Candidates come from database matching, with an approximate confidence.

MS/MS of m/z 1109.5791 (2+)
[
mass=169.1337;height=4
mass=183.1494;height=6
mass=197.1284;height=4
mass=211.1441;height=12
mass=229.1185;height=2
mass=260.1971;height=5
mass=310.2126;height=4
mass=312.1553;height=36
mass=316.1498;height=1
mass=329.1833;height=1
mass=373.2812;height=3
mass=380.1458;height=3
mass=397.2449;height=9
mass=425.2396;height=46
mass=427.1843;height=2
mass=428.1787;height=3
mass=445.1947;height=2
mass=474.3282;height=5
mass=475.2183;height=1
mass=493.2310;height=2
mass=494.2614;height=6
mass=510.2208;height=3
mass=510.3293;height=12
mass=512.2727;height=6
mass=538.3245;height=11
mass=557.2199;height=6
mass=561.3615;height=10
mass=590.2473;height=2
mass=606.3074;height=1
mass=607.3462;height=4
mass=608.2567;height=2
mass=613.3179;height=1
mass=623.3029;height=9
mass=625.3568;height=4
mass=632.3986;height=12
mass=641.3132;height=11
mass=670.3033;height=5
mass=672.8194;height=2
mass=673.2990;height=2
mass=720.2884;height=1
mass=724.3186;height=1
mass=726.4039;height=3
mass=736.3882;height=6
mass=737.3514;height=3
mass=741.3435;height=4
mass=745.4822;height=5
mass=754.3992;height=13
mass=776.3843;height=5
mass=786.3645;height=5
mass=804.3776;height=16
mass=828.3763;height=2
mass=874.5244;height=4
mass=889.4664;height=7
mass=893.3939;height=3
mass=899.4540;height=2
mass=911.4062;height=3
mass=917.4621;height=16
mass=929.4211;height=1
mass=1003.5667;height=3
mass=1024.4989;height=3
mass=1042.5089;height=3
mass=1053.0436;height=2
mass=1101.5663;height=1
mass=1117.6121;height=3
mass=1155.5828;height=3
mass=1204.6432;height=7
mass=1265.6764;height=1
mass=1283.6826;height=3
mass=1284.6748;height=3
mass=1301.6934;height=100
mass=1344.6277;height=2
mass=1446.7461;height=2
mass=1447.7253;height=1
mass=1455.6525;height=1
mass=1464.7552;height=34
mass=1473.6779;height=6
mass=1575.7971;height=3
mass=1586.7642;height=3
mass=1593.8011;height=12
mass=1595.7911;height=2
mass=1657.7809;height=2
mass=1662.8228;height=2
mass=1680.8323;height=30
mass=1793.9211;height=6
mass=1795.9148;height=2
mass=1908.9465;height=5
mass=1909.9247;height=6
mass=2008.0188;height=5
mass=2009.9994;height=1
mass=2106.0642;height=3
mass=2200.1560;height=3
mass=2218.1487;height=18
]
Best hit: IPVDLSEYPSNEEIASTLLK
Match confidence: almost certain
Modified residues: none
Monoisotopic mass: 2217.1416 Da
Share of listed intensity explained: 84%
Bond coverage: 18 of 19
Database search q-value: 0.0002
Cleavage: one end was not made by the enzyme
Residues the ladder does not order: L19-K20
Ion assignments:
int. PV-CO	169.1337
a2	183.1494
int. PV	197.1284
b2	211.1441
int. DL	229.1185
y2	260.1971
b3	310.2126
int. PVD	312.1553
int. DLS	316.1498
y3	373.2812
int. SEY	380.1458
a4	397.2449
b4	425.2396
int. PSNE	428.1787
int. DLSE	445.1947
y4	474.3282
int. LSEY	493.2310
a5	510.3293
int. PVDLS	512.2727
b5	538.3245
int. PSNEE	557.2199
y5	561.3615
b6-H2O	607.3462
b6	625.3568
y6	632.3986
int. PVDLSE	641.3132
int. PSNEEI	670.3033
a7	726.4039
b7-H2O	736.3882
y7	745.4822
b7	754.3992
y8	874.5244
a8	889.4664
b8-H2O	899.4540
b8	917.4621
y9	1003.5667
y19^2+	1053.0436
y10	1117.6121
y11	1204.6432
y12-H2O	1283.6826
y12-NH3	1284.6748
y12	1301.6934
b12	1344.6277
y13-H2O	1446.7461
y13-NH3	1447.7253
b13-H2O	1455.6525
y13	1464.7552
b13	1473.6779
y14-H2O	1575.7971
b14	1586.7642
y14	1593.8011
y15-H2O	1662.8228
y15	1680.8323
y16	1793.9211
y17	1908.9465
y18	2008.0188
parent	2218.1487

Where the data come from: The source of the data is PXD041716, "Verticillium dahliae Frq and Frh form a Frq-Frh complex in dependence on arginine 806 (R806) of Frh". This one is from Verticillium dahliae JR2. Digestion enzyme: trypsin. Spectrometer: Q Exactive HF. Where isotope peaks gave a fragment's charge, it was converted to its singly charged m/z.